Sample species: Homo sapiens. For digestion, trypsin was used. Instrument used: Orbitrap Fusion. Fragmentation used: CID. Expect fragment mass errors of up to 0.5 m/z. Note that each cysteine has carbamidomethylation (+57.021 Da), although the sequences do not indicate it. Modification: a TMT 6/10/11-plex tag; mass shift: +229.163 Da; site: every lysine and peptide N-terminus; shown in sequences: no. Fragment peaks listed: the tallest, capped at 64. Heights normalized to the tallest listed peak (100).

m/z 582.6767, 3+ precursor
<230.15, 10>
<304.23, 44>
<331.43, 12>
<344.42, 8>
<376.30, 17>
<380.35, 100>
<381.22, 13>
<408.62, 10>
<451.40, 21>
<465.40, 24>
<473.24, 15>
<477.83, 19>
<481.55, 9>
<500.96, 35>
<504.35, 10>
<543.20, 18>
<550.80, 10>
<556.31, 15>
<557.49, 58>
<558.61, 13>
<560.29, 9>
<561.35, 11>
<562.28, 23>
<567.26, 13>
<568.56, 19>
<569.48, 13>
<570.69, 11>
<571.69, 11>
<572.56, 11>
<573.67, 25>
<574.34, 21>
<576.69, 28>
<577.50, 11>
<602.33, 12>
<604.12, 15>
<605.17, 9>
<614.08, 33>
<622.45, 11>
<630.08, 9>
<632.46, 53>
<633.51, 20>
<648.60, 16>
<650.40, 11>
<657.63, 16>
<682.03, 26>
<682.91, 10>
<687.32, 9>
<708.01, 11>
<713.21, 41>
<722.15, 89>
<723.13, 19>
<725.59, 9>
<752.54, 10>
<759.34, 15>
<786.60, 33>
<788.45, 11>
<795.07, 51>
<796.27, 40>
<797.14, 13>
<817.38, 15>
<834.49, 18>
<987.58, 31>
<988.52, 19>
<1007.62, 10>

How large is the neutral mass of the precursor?
1745.008 Da [(m/z − 1.00728) × 3].

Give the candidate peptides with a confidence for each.
KGDGIALLSEER, probability 99%

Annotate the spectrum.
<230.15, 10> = n/a
<304.23, 44> = y2
<331.43, 12> = n/a
<344.42, 8> = n/a
<376.30, 17> = n/a
<380.35, 100> = b3++
<381.22, 13> = n/a
<408.62, 10> = n/a
<451.40, 21> = n/a
<465.40, 24> = n/a
<473.24, 15> = n/a
<477.83, 19> = n/a
<481.55, 9> = n/a
<500.96, 35> = b6++
<504.35, 10> = n/a
<543.20, 18> = n/a
<550.80, 10> = n/a
<556.31, 15> = n/a
<557.49, 58> = b7++
<558.61, 13> = n/a
<560.29, 9> = n/a
<561.35, 11> = n/a
<562.28, 23> = n/a
<567.26, 13> = n/a
<568.56, 19> = n/a
<569.48, 13> = n/a
<570.69, 11> = n/a
<571.69, 11> = n/a
<572.56, 11> = n/a
<573.67, 25> = n/a
<574.34, 21> = n/a
<576.69, 28> = n/a
<577.50, 11> = n/a
<602.33, 12> = n/a
<604.12, 15> = n/a
<605.17, 9> = n/a
<614.08, 33> = b8++
<622.45, 11> = n/a
<630.08, 9> = n/a
<632.46, 53> = n/a
<633.51, 20> = n/a
<648.60, 16> = n/a
<650.40, 11> = n/a
<657.63, 16> = b9++
<682.03, 26> = n/a
<682.91, 10> = n/a
<687.32, 9> = n/a
<708.01, 11> = n/a
<713.21, 41> = b10-H2O++
<722.15, 89> = b10++
<723.13, 19> = n/a
<725.59, 9> = n/a
<752.54, 10> = n/a
<759.34, 15> = b3
<786.60, 33> = b11++
<788.45, 11> = n/a
<795.07, 51> = n/a
<796.27, 40> = n/a
<797.14, 13> = n/a
<817.38, 15> = y7
<834.49, 18> = n/a
<987.58, 31> = y9
<988.52, 19> = y9 iso1
<1007.62, 10> = n/a

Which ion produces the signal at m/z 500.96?
Assignment for m/z 500.96: b6++, i.e. the first 6 residues (KGDGIA), charge 2+.

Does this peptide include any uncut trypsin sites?
1 (after K1).

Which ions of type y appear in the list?
y2, y7 and y9.